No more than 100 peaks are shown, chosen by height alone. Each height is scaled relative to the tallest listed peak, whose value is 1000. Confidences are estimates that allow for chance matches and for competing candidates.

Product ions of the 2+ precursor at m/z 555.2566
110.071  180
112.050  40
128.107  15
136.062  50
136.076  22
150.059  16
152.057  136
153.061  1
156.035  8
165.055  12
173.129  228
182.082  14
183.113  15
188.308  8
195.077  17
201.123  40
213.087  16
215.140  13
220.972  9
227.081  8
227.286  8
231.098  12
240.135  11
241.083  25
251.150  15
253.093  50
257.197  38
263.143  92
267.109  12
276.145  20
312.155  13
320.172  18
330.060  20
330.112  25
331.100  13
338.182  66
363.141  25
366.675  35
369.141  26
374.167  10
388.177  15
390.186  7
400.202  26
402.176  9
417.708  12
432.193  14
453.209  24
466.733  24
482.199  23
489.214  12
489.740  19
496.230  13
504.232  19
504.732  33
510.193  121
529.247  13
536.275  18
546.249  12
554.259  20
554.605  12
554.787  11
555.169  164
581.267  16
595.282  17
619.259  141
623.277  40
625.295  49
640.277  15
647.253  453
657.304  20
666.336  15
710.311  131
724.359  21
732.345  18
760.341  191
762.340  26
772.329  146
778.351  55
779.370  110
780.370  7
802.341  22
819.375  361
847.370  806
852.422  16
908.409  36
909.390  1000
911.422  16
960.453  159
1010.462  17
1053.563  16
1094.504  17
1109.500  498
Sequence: TVHDQEHIM (confidence 99%)
PTMs: none | Elemental formula: C46H72N14O16S | Calculated mass: 1108.4971 Da | Mass error: +1.4 ppm | Intensity explained: 64% | Cleavages seen: 8 of 8 | Protein match: Multiple coagulation factor deficiency protein 2 (MCFD2, Q8NI22) | Location: 45-53 | Neutral mass: 1108.499 Da | Order not fixed by the main ion series: none
Annotation: 110.07 [immonium H], 150.06 [y1+], 173.13 [a2+], 183.11 [b2-H2O+], 201.12 [b2+], 251.15 [int(HI)], 253.09 [int(HD)], 263.14 [y2+], 267.11 [int(EH)], 320.17 [b3-H2O+], 338.18 [b3+], 400.20 [y3+], 453.21 [b4+], 504.73 [y8++], 510.19 [int(HDQE)], 529.25 [y4+], 546.25 [precursor-H2O++], 581.27 [b5+], 640.28 [y5-NH3+], 657.30 [y5+], 710.31 [b6+], 772.33 [y6+], 819.38 [a7+], 847.37 [b7+], 909.39 [y7+], 960.45 [b8+], 1109.50 [precursor+]
Likely co-fragmented peptide: EEQVARESY, charge 2, m/z 555.76; its peaks: 182.08 [y1+], 554.26 [y4+], 625.30 [y5+], 724.36 [y6+], 852.42 [y7+]

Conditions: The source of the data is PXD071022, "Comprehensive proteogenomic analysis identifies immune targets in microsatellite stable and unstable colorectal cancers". Sample from Homo sapiens. HLA class I immunopeptidomics of primary colorectal tumours was combined with matched RNA-seq. The aim was to find tumour-associated and aberrantly expressed tumour-specific antigens, and to test whether microsatellite-stable tumours are antigen poor compared with microsatellite-unstable ones. Each tumour gave one immunoprecipitation, injected twice. Experimental condition: material: primary tumor tissue (rectum); clinical group: rectum adenocarcinoma; extract: HLA class I peptides (W6/32 immunoprecipitation). Note that the peptides were measured with no protease digestion. The mass spectrometer used for acquisition was Orbitrap Ascend.